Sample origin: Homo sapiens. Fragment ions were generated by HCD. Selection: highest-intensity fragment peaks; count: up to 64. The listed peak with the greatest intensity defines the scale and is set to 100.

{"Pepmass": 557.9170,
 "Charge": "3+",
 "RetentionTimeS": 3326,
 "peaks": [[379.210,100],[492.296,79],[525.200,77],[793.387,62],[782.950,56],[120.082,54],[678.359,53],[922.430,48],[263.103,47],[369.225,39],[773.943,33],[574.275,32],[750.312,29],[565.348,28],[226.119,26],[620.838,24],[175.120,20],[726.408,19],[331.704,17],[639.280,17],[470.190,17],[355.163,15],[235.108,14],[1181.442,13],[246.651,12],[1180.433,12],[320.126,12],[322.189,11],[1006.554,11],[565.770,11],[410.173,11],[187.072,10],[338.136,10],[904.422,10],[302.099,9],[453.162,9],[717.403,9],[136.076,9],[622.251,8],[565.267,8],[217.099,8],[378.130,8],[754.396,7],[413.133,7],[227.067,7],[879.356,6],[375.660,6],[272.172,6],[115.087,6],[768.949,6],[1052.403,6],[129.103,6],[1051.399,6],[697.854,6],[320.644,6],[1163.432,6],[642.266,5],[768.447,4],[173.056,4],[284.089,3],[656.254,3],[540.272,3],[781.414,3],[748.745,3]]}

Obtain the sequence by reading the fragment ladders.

The neutral mass of the precursor (m/z 557.9170, 3+) is 1670.729 Da.

y ions in order from the C-terminus, measured from water plus a proton (19.018):
y1 175.120: +156.102 = R
y2 322.189: +147.069 = F
y3 379.210: +57.021 = G
y4 492.296: +113.086 = L/I
y? 678.359: +186.063 = tentatively W, or A + D, or E + G, order unknown
y? 793.387: +115.028 = D
y? 922.430: +129.043 = E
The last y ion falls 749.31 short of MH+, which corresponds to unidentified residues

Beginning at a proton (1.007), read the b ions from the N-terminus:
b2 263.103: +262.096 = tentatively D + F, or M + M, order unknown
b3 410.173: +147.070 = F
b4 525.200: +115.027 = D
b5 622.251: +97.051 = P
b6 750.312: +128.061 = Q
b7 879.356: +129.044 = E
b9 1051.399: +172.043 = tentatively D + G, order unknown

From b 1051.399, y 678.359 and the neutral mass: 57.01 = G
From b 1051.399, y 492.296 and the neutral mass: 129.05 = E

Reading, N- to C-terminus: {262.096}FDPQEDGELGFR (unresolved stretches are given as masses). Read L as L or I.

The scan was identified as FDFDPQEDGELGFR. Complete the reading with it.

262.096 Da is FD, whose residues add up to 262.095.
Calculated mass 1670.721 Da; observed 1670.729 Da.

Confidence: 0.99
Peak annotations:
* 120.082 = Imm-F
* 173.056 = internal-DG
* 175.120 = y1
* 187.072 = internal-GE
* 226.119 = internal-PQ
* 235.108 = a2
* 246.651 = y4^2
* 263.103 = b2
* 284.089 = internal-EDG-18
* 302.099 = internal-EDG
* 322.189 = y2
* 355.163 = internal-PQE
* 378.130 = internal-DFD
* 379.210 = y3
* 410.173 = b3
* 470.190 = internal-DPQE
* 492.296 = y4
* 525.200 = b4
* 565.267 = y10-18^2
* 574.275 = y10^2
* 622.251 = b5
* 656.254 = internal-PQEDGE
* 678.359 = y6
* 750.312 = b6
* 793.387 = y7
* 879.356 = b7
* 904.422 = y8-18
* 922.430 = y8
* 1051.399 = b9
* 1052.403 = b9 isotope